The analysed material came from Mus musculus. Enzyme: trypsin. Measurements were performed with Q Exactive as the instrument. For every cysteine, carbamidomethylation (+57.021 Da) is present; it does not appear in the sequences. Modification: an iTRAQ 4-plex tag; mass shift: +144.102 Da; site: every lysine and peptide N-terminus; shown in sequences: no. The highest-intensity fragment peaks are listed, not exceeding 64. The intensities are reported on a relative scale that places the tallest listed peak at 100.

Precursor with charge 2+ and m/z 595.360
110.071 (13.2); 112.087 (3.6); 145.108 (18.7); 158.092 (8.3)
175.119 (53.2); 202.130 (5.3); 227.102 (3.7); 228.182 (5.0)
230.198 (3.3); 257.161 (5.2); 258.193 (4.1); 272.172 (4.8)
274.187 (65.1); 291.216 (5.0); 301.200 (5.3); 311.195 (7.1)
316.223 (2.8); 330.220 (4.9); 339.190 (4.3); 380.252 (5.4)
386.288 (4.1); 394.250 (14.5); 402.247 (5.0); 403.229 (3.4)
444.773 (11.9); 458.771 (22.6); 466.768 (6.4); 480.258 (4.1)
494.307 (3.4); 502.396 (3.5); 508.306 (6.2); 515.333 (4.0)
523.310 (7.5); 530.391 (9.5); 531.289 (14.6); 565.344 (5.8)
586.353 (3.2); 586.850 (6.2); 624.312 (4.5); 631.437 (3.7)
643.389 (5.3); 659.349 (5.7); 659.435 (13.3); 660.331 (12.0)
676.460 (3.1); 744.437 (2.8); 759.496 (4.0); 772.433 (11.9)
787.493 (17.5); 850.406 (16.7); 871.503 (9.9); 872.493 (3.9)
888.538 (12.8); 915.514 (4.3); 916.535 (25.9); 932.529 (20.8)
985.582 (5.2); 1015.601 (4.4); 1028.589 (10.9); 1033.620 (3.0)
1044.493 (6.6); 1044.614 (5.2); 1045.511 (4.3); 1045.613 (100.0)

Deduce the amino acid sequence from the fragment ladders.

Neutral mass 1188.705 Da (precursor m/z 595.360, 2+).

y series, C-terminal residue first, counted from water plus a proton (19.018):
y1 175.119: +156.101 = R
y2 274.187: +99.068 = V
y3 403.229: +129.042 = E
y4 531.289: +128.060 = Q
y5 660.331: +129.042 = E
y6 932.529: +272.198 = K(+144.10)
Subtract the last y ion from the whole peptide (MH+): 257.18 = L/I with the terminal +144.10

b-ion ladder, read starting at the N-terminus, from a single proton (1.007):
b1 258.193: +257.186 = L/I with the terminal +144.10
b2 530.391: +272.198 = K(+144.10)
b3 659.435: +129.044 = E
b4 787.493: +128.058 = Q
b5 916.535: +129.042 = E
b6 1015.601: +99.066 = V
From the last b ion up to MH+ less water: 156.10 = R

matched_peptide = LKEQEVR; calculated_mass = 1188.707 Da. Caveat: nothing in these steps tells L from I.

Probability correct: 99%
Annotation: 112.087 [Imm-R-NH3], 145.108 [intact tag], 158.092 [y1-NH3], 175.119 [y1], 230.198 [a1], 257.161 [y2-NH3], 258.193 [b1], 274.187 [y2], 394.250 [b4++], 402.247 [internal KE], 403.229 [y3], 458.771 [b5++], 466.768 [y6++], 502.396 [a2], 508.306 [b6++], 530.391 [b2], 531.289 [y4], 586.353 [precursor-H2O++], 586.850 [precursor-NH3++], 631.437 [a3], 659.349 [internal KEQE], 659.435 [b3], 660.331 [y5], 759.496 [a4], 787.493 [b4], 888.538 [a5], 916.535 [b5], 932.529 [y6], 1015.601 [b6]